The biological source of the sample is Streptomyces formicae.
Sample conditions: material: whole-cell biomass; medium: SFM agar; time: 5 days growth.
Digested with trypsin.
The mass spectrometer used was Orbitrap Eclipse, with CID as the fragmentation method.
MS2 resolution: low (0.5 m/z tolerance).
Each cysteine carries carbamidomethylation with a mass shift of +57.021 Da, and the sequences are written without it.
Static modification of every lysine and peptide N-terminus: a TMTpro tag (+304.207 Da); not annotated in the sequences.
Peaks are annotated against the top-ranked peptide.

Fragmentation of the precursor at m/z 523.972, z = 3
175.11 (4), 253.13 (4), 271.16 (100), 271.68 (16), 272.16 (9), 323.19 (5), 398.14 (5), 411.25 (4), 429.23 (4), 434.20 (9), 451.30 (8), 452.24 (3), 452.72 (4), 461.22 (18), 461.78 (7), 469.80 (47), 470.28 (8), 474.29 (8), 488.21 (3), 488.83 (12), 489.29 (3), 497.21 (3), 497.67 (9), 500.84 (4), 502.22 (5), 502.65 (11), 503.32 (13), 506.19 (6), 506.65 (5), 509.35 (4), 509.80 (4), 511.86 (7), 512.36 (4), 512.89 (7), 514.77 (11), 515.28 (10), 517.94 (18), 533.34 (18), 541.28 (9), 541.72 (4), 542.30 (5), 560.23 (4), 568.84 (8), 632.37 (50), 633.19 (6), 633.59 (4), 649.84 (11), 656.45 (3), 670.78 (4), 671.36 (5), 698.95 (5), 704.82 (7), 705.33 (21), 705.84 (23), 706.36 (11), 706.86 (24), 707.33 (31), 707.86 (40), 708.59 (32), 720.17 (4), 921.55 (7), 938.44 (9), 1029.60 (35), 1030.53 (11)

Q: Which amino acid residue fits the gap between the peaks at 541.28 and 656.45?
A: Delta = 115.17; match: aspartate (D) (residue mass 115.03).

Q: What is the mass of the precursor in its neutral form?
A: 1568.894 Da, from (m/z − 1.00728) × 3.

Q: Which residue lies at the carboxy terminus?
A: R, that is, arginine.

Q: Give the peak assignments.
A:
ion	m/z
y1	175.11
y2	272.16
y4	541.28
y4^2	271.16
y5	656.45
y8	938.44
y8^2	469.80
y10^2	568.84
b1	434.20
b2	533.34
b3	632.37
b7	1029.60
b9^2	649.84
y3-NH3	411.25
b7-H2O^2	506.19
y8-NH3^2 or y8-H2O^2	461.22
b7^2 or b2-H2O	515.28
precursor-H2O^3	517.94
b3 isotope	633.19
b7 isotope	1030.53

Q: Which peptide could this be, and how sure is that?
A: EVVPGQDIRPR
P(correct): 99%

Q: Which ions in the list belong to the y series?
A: y1, y2, y4, y5, y8 and y10.

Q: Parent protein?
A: Molybdopterin molybdenumtransferase (KY5_4124, A0A291QBZ6), residues 190 to 200.

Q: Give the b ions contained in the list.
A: b1, b2, b3, b7 and b9.